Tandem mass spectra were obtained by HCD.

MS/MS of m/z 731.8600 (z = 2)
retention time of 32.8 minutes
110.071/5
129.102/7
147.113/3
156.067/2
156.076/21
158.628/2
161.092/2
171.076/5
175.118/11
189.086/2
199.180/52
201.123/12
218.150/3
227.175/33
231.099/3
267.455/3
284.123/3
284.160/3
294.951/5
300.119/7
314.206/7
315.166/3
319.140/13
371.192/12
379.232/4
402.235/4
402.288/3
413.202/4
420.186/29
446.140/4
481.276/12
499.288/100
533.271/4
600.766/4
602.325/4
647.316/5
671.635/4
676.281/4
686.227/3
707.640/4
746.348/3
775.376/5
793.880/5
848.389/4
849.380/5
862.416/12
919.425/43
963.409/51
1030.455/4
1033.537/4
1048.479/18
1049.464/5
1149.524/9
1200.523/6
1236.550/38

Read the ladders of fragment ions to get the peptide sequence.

The uncharged mass of the precursor at m/z 731.8600 (2+) is 1461.705 Da.

y series | from C-terminus | start H2O + H+ (19.018):
y1 156.076: +137.058 = H
y2 319.140: +163.064 = Y
y3 420.186: +101.046 = T
y4 533.271: +113.085 = L/I
y5 647.316: +114.045 = N
y6 775.376: +128.060 = Q
y7 862.416: +87.040 = S
y8 919.425: +57.009 = G
y9 1048.479: +129.054 = E
y10 1149.524: +101.045 = T
y11 1236.550: +87.026 = S
Taking the last y ion from MH+ leaves 226.16 = a gap consistent with L/I + L/I

Starting from a proton (1.007), the b series reads from the N-terminus:
b2 227.175: +226.168 = a gap consistent with L/I + L/I
b3 314.206: +87.031 = S

These singly charged ions give only part of the sequence: [gap 226.168]STEGSQNLTYH. Any L could be I.

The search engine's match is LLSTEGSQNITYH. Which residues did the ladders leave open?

Gap 226.168 -> LL (226.168)
The peptide's calculated mass is 1461.710 Da.

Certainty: high, 99%
Labelled peaks: y1+ at 156.076 | y2+ at 319.140 | y3+ at 420.186 | y4+ at 533.271 | y5+ at 647.316 | y6+ at 775.376 | y7+ at 862.416 | y8+ at 919.425 | y9+ at 1048.479 | y10+ at 1149.524 | y11+ at 1236.550 | b2+ at 227.175 | b3+ at 314.206 | y9-H2O+ at 1030.455 | a2+ at 199.180 | int(ST-CO) at 161.092 | int(ST-H2O) at 171.076 | int(ST) at 189.086 | int(LS) at 201.123 | int(TE) at 231.099 | imm H at 110.071